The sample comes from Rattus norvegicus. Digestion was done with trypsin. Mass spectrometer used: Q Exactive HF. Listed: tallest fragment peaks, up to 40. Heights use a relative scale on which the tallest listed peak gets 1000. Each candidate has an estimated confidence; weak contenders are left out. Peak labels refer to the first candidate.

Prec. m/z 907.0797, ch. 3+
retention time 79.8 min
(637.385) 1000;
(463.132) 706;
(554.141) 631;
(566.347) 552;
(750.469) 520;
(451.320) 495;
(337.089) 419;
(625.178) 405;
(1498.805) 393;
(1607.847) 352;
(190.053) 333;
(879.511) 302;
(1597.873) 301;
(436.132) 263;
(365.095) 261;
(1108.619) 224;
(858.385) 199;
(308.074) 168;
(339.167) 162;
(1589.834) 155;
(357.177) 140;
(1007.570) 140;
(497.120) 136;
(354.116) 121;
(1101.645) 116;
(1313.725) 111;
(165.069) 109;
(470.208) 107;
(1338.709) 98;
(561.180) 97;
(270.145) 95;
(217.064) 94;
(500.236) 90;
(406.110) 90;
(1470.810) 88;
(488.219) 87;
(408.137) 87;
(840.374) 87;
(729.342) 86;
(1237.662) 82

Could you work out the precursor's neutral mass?
Multiplying (m/z − 1.00728) by 3 gives a neutral mass of 2718.217 Da.

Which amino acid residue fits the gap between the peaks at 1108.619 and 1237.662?
Observed difference: 129.043. Matching residue: glutamate (E). Residue mass: 129.043.

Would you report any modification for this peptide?
Yes, record acetylation on the N-terminus, oxidation on M1, oxidation on M2, carbamidomethylation on C3 and a TMTpro tag on K22.

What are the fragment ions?
y1 +K(+304.21) 451.320 | y2 +D 566.347 | y3 +A 637.385 | y4 +I 750.469 | y5 +E 879.511 | y6 +Q 1007.570 | y7 +T 1108.619 | y8 +E 1237.662 | y9 +T 1338.709 | y12 +PAT 1607.847 | b1 +(+42.01)-M(+15.99) 190.053 | b2 +M(+15.99) 337.089 | b3 +C(+57.02) 497.120 | b4 +G 554.141 | b5 +A 625.178 | y12-H2O 1589.834 | b5-CH4SO 561.180 | int PAT 270.145 | int M(+15.99)C(+57.02) 308.074 | int PSAT 357.177 | int M(+15.99)C(+57.02)G 365.095 | int M(+15.99)C(+57.02)GA 436.132 | int PSATM 488.219 | int PATTE 500.236

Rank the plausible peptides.
(+42.01)-M(+15.99)M(+15.99)C(+57.02)GAPSATMPATTETQEIADK(+304.21), very high

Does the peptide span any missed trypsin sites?
No, none.

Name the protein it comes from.
Cystatin-B (Cstb, P01041), residues 1 to 22.